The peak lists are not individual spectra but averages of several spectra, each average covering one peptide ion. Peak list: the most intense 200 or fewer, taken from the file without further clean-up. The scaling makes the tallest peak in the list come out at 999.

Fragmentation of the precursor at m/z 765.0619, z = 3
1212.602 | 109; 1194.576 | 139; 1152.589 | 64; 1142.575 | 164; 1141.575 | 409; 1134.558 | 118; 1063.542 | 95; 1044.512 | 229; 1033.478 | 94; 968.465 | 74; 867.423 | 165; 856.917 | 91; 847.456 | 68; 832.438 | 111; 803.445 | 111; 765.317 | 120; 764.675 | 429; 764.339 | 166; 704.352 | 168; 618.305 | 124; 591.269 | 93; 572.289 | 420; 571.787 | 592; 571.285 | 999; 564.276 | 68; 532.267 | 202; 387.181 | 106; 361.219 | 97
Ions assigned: 618.31 y(5); 832.44 y(7); 1044.51 y(9); 1141.58 y(10); 571.29 y(10)++; 1212.60 y(11); 387.18 b(4); 591.27 b(6); 704.35 b(7); 867.42 b(8); 968.47 b(9); 1152.59 b(11); 1194.58 y(11)-H2O; 1063.54 b(10)-H2O; 1134.56 b(11)-H2O; 571.79 y(10)++ iso1; 572.29 y(10)++ iso2; 1142.58 y(10) iso1
Candidates:
  DTGIFGIYTIAPPDTLQDLSR - very strong, 99%
Mods: none | Chemical formula: C103H161N25O34 | Monoisotopic mass: 2292.1638 Da | Cleavages seen: 10 of 20

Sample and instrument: Sample: Zea mays. Precursor fragmentation: CID.